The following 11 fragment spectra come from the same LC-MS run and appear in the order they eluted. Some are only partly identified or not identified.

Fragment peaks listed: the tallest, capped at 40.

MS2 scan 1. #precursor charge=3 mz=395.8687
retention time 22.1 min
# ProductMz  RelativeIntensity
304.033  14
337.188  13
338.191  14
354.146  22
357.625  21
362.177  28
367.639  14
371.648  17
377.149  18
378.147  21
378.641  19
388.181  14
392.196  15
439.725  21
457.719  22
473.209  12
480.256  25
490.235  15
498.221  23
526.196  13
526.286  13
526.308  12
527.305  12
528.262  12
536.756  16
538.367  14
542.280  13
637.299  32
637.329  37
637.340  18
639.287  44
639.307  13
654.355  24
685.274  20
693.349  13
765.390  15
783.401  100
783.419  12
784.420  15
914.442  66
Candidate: ISAMEQHIEK
Probability correct: 99%
Other contenders: none close
Modified residues: none; Formula: C50H84N14O17S; Organism: Candidatus Lokiarchaeum
Ion assignments: 392.196: y6²⁺ | 457.719: y7²⁺ | 526.308: y4 | 536.756: y9²⁺ | 637.329: y5-NH3 | 654.355: y5 | 765.390: y6-H2O | 783.401: y6 | 914.442: y7

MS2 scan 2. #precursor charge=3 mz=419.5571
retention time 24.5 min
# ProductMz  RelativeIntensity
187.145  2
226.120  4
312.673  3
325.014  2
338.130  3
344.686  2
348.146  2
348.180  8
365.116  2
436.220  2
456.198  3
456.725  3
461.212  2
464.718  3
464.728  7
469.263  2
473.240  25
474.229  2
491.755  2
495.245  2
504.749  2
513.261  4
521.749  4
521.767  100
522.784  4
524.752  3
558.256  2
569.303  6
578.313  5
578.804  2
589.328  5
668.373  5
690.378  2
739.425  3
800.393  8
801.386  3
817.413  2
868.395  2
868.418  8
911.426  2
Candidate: TLPQEIREDR
Probability correct: 99%
Other contenders: none close
Modified residues: none; Formula: C52H89N17O19; Organism: Candidatus Lokiarchaeum
Ion assignments: 187.145: a2 | 226.120: internal PQ | 344.686: y5²⁺ | 348.180: y8³⁺ | 464.728: y7-NH3²⁺ | 473.240: y7²⁺ | 513.261: y8-NH3²⁺ | 521.767: y8²⁺ | 558.256: y4-NH3 | 569.303: b5 | 578.313: y9²⁺ | 800.393: y6-NH3 | 817.413: y6

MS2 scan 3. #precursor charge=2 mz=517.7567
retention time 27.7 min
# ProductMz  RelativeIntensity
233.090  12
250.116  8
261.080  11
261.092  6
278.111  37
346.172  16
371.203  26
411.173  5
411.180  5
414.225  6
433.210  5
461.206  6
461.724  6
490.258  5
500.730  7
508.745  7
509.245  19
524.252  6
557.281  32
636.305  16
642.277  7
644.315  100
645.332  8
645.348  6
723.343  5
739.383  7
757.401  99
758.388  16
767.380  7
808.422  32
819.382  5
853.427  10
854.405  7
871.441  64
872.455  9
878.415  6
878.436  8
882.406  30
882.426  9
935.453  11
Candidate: YNISWHSK
Probability correct: 99%
Other contenders: none close
Modified residues: none; Formula: C48H67N13O13; Organism: Candidatus Lokiarchaeum
Ion assignments: 250.116: a2 | 278.111: b2 | 371.203: y3 | 411.180: internal SWH | 461.206: b4-NH3 | 508.745: precursor-H2O²⁺ | 509.245: precursor-NH3²⁺ | 557.281: y4 | 644.315: y5 | 739.383: y6-H2O | 757.401: y6 | 853.427: y7-H2O | 854.405: y7-NH3 | 871.441: y7

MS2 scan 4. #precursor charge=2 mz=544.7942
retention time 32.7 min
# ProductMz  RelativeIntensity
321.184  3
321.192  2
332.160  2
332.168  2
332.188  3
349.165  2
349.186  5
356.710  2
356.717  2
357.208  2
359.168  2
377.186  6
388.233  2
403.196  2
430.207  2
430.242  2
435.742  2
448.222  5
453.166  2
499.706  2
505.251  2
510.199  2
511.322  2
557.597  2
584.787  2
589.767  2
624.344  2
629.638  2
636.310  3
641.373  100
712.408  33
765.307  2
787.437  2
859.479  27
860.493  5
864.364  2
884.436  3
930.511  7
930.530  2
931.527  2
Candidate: SAAFAPGVVGGR
Probability correct: 90%
Other contenders: none close
Modified residues: none; Formula: C48H77N15O14; Organism: Candidatus Lokiarchaeum
Ion assignments: 321.192: y7²⁺ | 349.186: a4 | 356.710: y8²⁺ | 359.168: b4-H2O | 377.186: b4 | 388.233: y4 | 430.207: b5-H2O | 430.242: y9²⁺ | 448.222: b5 | 624.344: y7-NH3 | 641.373: y7 | 712.408: y8 | 859.479: y9 | 930.511: y10

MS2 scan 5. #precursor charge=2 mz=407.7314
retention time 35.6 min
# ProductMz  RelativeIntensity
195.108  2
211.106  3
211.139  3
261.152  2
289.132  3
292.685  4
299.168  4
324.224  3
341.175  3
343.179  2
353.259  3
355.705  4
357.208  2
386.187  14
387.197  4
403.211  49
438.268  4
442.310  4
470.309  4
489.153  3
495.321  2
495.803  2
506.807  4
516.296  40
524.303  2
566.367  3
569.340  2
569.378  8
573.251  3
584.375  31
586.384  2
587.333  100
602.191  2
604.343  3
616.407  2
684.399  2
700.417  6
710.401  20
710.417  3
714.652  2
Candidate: NLAIPMR
Probability correct: 98%
Other contenders: none close
Modified residues: none; Formula: C35H63N11O9S; Organism: Candidatus Lokiarchaeum
Ion assignments: 211.106: b2-NH3 | 289.132: y2-NH3 | 299.168: b3 | 386.187: y3-NH3 | 403.211: y3 | 516.296: y4 | 587.333: y5 | 700.417: y6

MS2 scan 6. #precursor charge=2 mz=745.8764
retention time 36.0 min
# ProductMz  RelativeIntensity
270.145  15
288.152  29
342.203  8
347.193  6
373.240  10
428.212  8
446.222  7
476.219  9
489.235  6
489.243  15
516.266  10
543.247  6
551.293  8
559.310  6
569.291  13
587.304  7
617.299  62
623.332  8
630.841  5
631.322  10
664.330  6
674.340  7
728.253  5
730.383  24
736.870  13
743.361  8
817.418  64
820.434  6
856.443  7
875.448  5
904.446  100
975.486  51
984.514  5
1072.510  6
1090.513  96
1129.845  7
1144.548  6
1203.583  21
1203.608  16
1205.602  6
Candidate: SSLIDASSIQENAR
Probability correct: 99%
Other contenders: none close
Modified residues: none; Formula: C60H103N19O25; Organism: Candidatus Lokiarchaeum
Ion assignments: 270.145: b3-H2O | 288.152: b3 | 342.203: internal LID | 489.243: y4 | 516.266: b5 | 559.310: a6 | 569.291: b6-H2O | 587.304: b6 | 617.299: y5 | 674.340: b7 | 730.383: y6 | 736.870: precursor-H2O²⁺ | 743.361: b8-H2O | 817.418: y7 | 856.443: b9-H2O | 904.446: y8 | 975.486: y9 | 984.514: b10-H2O | 1072.510: y10-H2O | 1090.513: y10 | 1203.608: y11

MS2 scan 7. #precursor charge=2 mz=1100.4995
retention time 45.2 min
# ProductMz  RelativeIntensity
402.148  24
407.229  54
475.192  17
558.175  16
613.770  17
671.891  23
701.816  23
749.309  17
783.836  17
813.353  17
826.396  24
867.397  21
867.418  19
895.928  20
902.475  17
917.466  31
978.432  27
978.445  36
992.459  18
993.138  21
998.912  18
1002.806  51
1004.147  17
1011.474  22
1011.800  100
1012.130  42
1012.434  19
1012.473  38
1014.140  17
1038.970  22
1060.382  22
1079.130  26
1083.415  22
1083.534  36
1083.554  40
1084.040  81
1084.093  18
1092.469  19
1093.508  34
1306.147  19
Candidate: TC(cam)NVDFQLNSENELEPYK
Probability correct: 60%
Other contenders: another sequence or form [40%]
Ion assignments: 407.229: y3 | 475.192: b4 | 978.432: b8 | 1092.469: b9

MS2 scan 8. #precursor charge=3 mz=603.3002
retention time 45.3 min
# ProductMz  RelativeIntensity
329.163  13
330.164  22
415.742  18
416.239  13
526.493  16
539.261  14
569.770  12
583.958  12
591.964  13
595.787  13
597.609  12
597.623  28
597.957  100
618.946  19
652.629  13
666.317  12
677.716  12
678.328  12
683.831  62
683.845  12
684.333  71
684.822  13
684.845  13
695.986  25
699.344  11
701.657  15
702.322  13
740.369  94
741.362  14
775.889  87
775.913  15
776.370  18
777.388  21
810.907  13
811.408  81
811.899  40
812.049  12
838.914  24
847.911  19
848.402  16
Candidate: WAAIYEEDVRAELDK
Probability correct: 90%
Other contenders: none close
Modified residues: none; Formula: C81H122N20O27; Organism: Candidatus Lokiarchaeum
Ion assignments: 329.163: b3 | 415.742: y7²⁺ | 597.623: precursor-NH3³⁺ | 683.831: y11²⁺ | 684.333: y11²⁺+i | 740.369: y12²⁺ | 775.889: y13²⁺ | 811.408: y14²⁺

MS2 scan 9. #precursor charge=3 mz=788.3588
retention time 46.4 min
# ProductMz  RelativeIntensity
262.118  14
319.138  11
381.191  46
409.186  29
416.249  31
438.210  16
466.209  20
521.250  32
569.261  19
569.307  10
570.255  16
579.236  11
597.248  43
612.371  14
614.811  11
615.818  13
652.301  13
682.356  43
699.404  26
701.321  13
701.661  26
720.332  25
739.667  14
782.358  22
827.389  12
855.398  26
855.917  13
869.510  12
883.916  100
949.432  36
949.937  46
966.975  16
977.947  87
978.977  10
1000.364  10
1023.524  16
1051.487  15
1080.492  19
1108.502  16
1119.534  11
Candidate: FGGFGMGGC(cam)EPEHMGLSPVPATK
Probability correct: 99%
Other contenders: none close
Modified residues: carbamidomethylation on C9; Formula: C103H155N27O31S3; Organism: Candidatus Lokiarchaeum
Ion assignments: 262.118: b3 | 319.138: internal GGFG | 381.191: a4 | 409.186: b4 | 416.249: y4 | 466.209: b5 | 569.307: y11²⁺ | 579.236: b6-H2O | 597.248: b6 | 612.371: y6 | 682.356: y13²⁺ | 699.404: y7 | 701.321: y20³⁺ | 701.661: y20³⁺+i | 720.332: y21³⁺ | 782.358: precursor-H2O³⁺ | 855.398: y16²⁺ | 869.510: y9 | 883.916: y17²⁺ | 949.432: y18²⁺ | 949.937: y18²⁺+i | 977.947: y19²⁺ | 1000.364: b10 | 1051.487: y20²⁺ | 1108.502: y22²⁺

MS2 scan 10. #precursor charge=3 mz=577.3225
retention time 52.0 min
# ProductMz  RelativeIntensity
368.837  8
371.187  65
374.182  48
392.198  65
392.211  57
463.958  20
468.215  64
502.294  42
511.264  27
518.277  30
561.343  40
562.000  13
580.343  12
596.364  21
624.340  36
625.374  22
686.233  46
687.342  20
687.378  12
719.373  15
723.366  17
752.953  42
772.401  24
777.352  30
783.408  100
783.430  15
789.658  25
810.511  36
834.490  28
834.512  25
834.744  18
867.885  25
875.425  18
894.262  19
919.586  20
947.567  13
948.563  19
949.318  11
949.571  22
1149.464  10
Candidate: YHPILPLIPPAEVDR
Probability correct: 90%
Other contenders: none close
Modified residues: none; Formula: C82H128N20O21; Organism: Candidatus Lokiarchaeum
Ion assignments: 392.198: y7²⁺ | 511.264: b4 | 624.340: b5 | 783.408: y7 | 834.490: b7 | 947.567: b8

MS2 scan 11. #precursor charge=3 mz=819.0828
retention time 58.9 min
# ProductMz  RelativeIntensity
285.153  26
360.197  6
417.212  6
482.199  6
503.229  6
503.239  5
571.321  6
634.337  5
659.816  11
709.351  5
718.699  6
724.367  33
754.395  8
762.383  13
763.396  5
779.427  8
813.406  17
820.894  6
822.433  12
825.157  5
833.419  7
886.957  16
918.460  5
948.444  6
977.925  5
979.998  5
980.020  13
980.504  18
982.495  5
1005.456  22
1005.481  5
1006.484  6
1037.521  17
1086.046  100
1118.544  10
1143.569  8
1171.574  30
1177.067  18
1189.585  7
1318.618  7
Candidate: IGNPDSVEILVEALGDDNSDVRK
Probability correct: 99%
Other contenders: none close
Modified residues: none; Formula: C103H171N29O40; Organism: Candidatus Lokiarchaeum
Ion assignments: 285.153: b3 | 417.212: y7²⁺ | 503.229: y9²⁺ | 659.816: y12²⁺ | 709.351: y13²⁺ | 724.367: y20³⁺ | 762.383: y21³⁺ | 813.406: precursor-NH3³⁺ | 822.433: y15²⁺ | 833.419: y7 | 886.957: y16²⁺ | 948.444: y8 | 979.998: y18²⁺ | 1005.456: y9 | 1037.521: y19²⁺ | 1086.046: y20²⁺ | 1118.544: y10 | 1171.574: y22²⁺ | 1189.585: y11 | 1318.618: y12

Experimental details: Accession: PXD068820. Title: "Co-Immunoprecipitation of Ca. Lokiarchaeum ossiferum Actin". This one is from Candidatus Lokiarchaeum ossiferum. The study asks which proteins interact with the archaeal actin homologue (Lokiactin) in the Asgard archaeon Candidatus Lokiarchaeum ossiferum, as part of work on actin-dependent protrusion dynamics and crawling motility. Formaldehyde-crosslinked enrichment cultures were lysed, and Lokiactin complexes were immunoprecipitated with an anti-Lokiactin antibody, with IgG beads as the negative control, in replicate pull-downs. Recorded for this sample: material: formaldehyde-crosslinked cell lysate; treatment: anti-Lokiactin antibody pull-down; extract: immunoprecipitation, on-bead digest. Enzyme used for proteolysis: trypsin. The mass spectrometer was timsTOF HT.